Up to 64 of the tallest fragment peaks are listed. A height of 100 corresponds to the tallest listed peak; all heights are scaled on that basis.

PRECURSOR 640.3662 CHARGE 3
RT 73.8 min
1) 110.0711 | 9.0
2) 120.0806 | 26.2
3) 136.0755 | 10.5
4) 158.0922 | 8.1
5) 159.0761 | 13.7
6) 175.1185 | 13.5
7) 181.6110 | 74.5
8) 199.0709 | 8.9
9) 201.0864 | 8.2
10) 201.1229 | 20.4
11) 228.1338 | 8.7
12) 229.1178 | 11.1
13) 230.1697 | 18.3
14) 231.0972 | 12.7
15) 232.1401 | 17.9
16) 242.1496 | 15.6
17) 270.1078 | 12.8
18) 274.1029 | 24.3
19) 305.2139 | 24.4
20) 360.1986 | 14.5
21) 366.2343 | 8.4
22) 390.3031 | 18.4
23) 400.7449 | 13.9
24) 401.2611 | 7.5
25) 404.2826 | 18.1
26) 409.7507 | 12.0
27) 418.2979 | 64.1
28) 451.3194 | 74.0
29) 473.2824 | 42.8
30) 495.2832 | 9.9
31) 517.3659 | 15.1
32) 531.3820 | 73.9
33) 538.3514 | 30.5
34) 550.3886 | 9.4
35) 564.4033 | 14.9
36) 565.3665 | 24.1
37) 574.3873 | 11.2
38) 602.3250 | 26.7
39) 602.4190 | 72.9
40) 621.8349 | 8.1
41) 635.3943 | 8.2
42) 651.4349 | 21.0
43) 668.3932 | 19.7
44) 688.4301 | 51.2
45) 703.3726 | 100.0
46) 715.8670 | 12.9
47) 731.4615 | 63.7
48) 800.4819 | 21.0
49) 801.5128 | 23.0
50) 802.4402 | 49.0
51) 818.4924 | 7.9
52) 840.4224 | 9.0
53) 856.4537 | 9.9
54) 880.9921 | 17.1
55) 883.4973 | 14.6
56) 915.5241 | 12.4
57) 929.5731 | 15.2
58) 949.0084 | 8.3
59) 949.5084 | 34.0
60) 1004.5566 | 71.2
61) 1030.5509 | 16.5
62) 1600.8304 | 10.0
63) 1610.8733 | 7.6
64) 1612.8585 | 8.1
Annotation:
- y1+ +R, 175.1185
- y2+ +G, 232.1401
- y3+ +Q, 360.1986
- y4+ +L, 473.2824
- y5+ +E, 602.3250
- y6+ +T, 703.3726
- y7+ +V, 802.4402
- y8+ +L, 915.5241
- y9+ +D, 1030.5509
- b1+ +(+304.21)-L, 418.2979
- b2+ +L, 531.3820
- b3+ +A, 602.4190
- b4+ +E, 731.4615
- b5+ +S, 818.4924
- b7+ +AD, 1004.5566
- y1-NH3+, 158.0922
- b5-H2O+, 800.4819
- a1+, 390.3031
- SA internal, 159.0761
- AE internal, 201.0864
- VT internal, 201.1229
- DL internal, 229.1178
- TE internal, 231.0972
- LQ internal, 242.1496
- SAD internal, 274.1029
- tag ion, 305.2139
Call: (+304.21)-LLAESADLVTELQGR
Reliability: confident, 99%
Mods: a TMTpro tag on the N-terminus
Elemental formula: C77[13C]7H144N20[15N]2O28
Mass error: +3.7 ppm
Intensity explained: 54%
Residues the ladder does not order: none
Probably mixed in: (+304.21)-VLGNLQLNLLSK(+304.21), charge 3, m/z 640.74; its peaks: y1+ 451.3194, b2+ 517.3659, y2+ 538.3514, b3+ 574.3873, y3+ 651.4349, b4+ 688.4301, b5+ 801.5128, b6+ 929.5731

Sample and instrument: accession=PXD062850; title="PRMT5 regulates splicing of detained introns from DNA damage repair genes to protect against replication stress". Organism of origin: Homo sapiens. The sample: material: Merkel cell carcinoma cells. The protease here was trypsin. Instrument: Orbitrap Eclipse, HCD.